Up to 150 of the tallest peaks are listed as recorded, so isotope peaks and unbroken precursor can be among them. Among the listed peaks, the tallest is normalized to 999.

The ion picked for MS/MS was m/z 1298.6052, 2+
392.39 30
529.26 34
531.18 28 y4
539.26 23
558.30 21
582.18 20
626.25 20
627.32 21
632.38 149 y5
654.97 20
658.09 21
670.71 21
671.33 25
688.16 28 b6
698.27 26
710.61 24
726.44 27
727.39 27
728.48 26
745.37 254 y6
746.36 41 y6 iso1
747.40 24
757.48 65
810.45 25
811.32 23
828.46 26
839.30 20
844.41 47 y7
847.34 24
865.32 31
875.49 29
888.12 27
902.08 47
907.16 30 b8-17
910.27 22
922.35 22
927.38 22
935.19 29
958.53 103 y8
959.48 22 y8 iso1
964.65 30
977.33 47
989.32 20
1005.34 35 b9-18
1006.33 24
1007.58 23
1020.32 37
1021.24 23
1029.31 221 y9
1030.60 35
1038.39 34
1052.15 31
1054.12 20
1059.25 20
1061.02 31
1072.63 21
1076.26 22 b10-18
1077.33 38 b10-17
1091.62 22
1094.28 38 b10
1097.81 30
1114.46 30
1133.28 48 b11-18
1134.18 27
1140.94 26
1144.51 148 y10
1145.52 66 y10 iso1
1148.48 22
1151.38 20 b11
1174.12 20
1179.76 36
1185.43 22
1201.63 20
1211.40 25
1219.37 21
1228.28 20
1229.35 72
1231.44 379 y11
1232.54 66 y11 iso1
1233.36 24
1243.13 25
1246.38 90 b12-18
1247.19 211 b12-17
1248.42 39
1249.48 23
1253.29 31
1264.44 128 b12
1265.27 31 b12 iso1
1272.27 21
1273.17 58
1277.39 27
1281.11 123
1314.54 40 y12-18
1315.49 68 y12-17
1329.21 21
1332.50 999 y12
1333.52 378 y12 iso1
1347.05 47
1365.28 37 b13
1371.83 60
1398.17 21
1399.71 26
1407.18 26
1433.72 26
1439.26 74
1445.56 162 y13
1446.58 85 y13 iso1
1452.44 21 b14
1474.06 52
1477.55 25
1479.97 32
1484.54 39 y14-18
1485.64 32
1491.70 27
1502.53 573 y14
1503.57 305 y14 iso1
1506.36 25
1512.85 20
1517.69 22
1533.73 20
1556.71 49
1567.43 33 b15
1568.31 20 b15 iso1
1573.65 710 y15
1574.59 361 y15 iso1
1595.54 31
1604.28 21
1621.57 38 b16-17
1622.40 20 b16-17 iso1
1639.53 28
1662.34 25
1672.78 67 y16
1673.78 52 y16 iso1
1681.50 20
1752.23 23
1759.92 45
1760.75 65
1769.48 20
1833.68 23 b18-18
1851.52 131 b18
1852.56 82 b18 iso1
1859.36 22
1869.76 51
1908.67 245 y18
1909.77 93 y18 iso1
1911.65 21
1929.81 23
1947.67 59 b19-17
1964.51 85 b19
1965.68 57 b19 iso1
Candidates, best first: {"LNDDMVC[Methylthio]SVAGITSDANVLTNELR": "firm"}
PTMs: methylthio (MMTS) blocking on C7
Chemical formula: C105H178N30O40S3
Precursor mass error: -0.8 ppm
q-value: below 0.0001
Species: Bemisia tabaci
Precursor neutral mass: 2595.196 Da
Order not shown by the fragments: L1-V6, C7-S8, N21-R24

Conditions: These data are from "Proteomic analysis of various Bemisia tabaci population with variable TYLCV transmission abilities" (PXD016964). Sample organism: Bemisia tabaci. Experimental condition: material: whole adult insects; medium: cotton seedlings. Proteolysis was carried out with trypsin. Instrument: LTQ Orbitrap Velos. Expect fragment mass errors of up to 0.5 m/z.